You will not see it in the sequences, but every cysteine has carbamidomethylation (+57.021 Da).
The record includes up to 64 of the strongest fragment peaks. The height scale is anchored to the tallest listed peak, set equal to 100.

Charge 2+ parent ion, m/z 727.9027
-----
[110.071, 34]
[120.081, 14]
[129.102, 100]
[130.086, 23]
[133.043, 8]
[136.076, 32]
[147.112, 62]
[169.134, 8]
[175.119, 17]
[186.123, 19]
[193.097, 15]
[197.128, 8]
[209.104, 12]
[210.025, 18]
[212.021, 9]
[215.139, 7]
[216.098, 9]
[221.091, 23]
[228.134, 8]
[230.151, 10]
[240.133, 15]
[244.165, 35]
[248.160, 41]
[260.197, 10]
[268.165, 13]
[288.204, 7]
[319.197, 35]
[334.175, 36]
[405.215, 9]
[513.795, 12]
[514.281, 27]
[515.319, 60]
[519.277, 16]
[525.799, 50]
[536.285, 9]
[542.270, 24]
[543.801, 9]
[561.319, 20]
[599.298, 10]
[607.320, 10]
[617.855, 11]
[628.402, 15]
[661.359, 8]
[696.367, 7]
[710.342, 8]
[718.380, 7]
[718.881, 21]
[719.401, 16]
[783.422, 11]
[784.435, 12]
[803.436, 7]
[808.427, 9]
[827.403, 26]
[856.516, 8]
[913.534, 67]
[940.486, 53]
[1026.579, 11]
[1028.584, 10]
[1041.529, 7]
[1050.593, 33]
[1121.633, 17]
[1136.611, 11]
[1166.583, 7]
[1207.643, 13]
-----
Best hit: GYIAHGEVLPVATK, almost certain
Modified residues: none
Cleavages seen: 11 of 13
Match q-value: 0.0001
Measured neutral mass: 1453.791 Da
Order taken from the database: G1-Y2, E7-V8
Marked peaks: 110.071 imm(H); 129.102 y1-H2O; 130.086 y1-NH3; 136.076 imm(Y); 147.112 y1; 169.134 internal PV-CO; 193.097 a2; 197.128 internal PV; 209.104 internal AH; 221.091 b2; 230.151 y2-H2O; 248.160 y2; 268.165 internal PVA; 319.197 y3; 334.175 b3; 405.215 b4; 515.319 y5; 519.277 b10++; 525.799 y10++; 542.270 b5; 561.319 y11++; 599.298 b6; 617.855 y12++; 628.402 y6; 827.403 b8; 856.516 y8; 913.534 y9; 940.486 b9; 1050.593 y10; 1121.633 y11; 1136.611 b11; 1207.643 b12

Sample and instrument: Proteins were subjected to digestion with trypsin.